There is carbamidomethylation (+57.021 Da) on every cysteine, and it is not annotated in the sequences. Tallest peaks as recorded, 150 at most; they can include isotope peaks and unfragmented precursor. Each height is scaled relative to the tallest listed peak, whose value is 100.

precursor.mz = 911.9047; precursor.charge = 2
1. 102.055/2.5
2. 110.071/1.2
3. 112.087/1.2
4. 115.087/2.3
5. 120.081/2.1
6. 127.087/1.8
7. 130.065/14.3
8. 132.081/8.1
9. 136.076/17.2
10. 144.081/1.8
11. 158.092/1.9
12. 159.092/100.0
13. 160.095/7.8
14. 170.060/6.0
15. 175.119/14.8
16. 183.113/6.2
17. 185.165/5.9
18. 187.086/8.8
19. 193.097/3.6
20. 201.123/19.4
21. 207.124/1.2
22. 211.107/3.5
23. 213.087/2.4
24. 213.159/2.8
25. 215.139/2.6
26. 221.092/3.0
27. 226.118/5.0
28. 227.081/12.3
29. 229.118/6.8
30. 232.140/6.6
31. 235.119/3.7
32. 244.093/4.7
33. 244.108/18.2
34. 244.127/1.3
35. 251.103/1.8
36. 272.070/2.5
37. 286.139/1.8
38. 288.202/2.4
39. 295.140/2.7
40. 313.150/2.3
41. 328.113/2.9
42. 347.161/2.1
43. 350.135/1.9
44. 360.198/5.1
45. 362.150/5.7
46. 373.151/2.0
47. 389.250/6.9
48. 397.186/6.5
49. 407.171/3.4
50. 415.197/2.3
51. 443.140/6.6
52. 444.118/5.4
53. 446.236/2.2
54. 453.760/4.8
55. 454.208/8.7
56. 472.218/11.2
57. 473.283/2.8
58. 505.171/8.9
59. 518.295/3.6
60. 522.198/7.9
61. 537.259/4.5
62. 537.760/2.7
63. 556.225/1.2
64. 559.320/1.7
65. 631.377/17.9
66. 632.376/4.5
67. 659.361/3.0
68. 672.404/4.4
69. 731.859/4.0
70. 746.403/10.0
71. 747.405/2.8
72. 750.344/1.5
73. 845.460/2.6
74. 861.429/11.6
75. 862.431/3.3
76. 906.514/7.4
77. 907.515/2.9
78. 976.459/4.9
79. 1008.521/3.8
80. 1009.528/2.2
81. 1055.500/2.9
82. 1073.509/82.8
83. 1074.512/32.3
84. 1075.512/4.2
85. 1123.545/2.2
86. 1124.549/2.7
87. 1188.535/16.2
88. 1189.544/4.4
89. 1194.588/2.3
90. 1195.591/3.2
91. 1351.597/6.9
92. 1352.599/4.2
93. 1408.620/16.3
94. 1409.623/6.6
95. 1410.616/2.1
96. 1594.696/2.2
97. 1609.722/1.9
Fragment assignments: 175.119 y1 +R; 288.202 y2 +I; 389.250 y3 +T; 518.295 y4 +E; 631.377 y5 +I; 746.403 y6 +D; 861.429 y7 +D; 976.459 y8 +D; 1073.509 y9 +P; 537.259 y9(2+); 1188.535 y10 +D; 1351.597 y11 +Y; 1408.620 y12 +G; 1594.696 y13 +W; 229.118 b2 +EV; 415.197 b3 +W; 472.218 b4 +G; 158.092 y1-17; 1055.500 y9-18; 211.107 b2-18; 397.186 b3-18; 454.208 b4-18; 102.055 a1; 201.123 a2; 193.097 internal GY-28; 213.087 internal DP; 215.139 internal TI; 221.092 internal GY; 244.108 internal WG; 328.113 internal DPD; 407.171 internal WGY; 443.140 internal DPDD; 522.198 internal WGYD; 556.225 internal PDDDI; 112.087 imm R-17; 136.076 imm Y; 159.092 imm W; 160.095 imm W+i; 537.760 y9(2+)+i; 632.376 y5+i; 747.405 y6+i; 862.431 y7+i; 1074.512 y9+i; 1075.512 y9+2i; 1189.544 y10+i; 1352.599 y11+i; 1409.623 y12+i; 1410.616 y12+2i
Candidate sequences:
- EVWGYDPDDDIETIR | probable, 90%
Elemental formula: C80H115N19O30
Bonds covered: 13 of 14
Protein match: DNA-binding dual master transcriptional regulator RpaA (rpaA, Q31S42)
Protein positions: 186-200
Precursor neutral mass: 1821.795 Da

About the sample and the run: The origin of the sample is Synechococcus elongatus PCC 7942 = FACHB-805. Conditions of this sample: strain: PCC 7942; material: isolated thylakoid membranes; genotype: wild type; medium: BG11; treatment: growth light (40 µmol photons m-2 s-1); time: 14 days. Proteolysis was carried out with trypsin. The data come from Q Exactive.